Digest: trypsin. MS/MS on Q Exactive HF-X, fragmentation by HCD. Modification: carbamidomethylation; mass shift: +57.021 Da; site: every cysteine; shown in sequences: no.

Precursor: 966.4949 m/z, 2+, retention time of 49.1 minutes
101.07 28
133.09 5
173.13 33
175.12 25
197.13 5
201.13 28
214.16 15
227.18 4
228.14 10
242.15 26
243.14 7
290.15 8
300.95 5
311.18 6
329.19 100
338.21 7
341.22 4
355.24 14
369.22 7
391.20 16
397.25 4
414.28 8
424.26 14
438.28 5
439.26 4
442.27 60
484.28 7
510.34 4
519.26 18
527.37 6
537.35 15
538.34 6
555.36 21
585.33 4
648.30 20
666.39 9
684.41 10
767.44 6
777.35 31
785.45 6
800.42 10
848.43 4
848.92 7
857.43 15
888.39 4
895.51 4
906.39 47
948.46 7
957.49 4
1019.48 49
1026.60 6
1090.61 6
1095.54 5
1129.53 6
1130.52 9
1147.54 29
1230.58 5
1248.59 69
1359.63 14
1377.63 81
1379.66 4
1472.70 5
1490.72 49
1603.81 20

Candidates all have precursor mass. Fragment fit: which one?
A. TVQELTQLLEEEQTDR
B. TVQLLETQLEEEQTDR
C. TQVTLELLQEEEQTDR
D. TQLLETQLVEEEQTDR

B = TVQLLETQLEEEQTDR. A count of matched b and y ions gives 13 for A, 20 for B, 12 for C and 9 for D.

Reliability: 0.99
Marked peaks:
y1+ 175.12
y2+ 290.15
y3+ 391.20
y4+ 519.26
y5+ 648.30
y6+ 777.35
y7+ 906.39
y8+ 1019.48
y9+ 1147.54
y10+ 1248.59
y11+ 1377.63
y12+ 1490.72
y13+ 1603.81
b2+ 201.13
b3+ 329.19
b4+ 442.27
b5+ 555.36
b6+ 684.41
b7+ 785.45
b9+ 1026.60
y7-H2O+ 888.39
y9-H2O+ 1129.53
y9-NH3+ 1130.52
y10-H2O+ 1230.58
y11-H2O+ 1359.63
y12-H2O+ 1472.70
y14-H2O++ 857.43
b3-H2O+ 311.18
b4-H2O+ 424.26
b5-H2O+ 537.35
b6-H2O+ 666.39
b7-H2O+ 767.44
b8-H2O+ 895.51
a2+ 173.13
a4+ 414.28
a5+ 527.37
p-H2O++ 957.49
int. QL-CO 214.16
int. LL 227.18
int. VQ 228.14
int. QL 242.15
int. LE 243.14
int. VQL 341.22
int. QLL 355.24
int. QLLE 484.28
imm. Q 101.07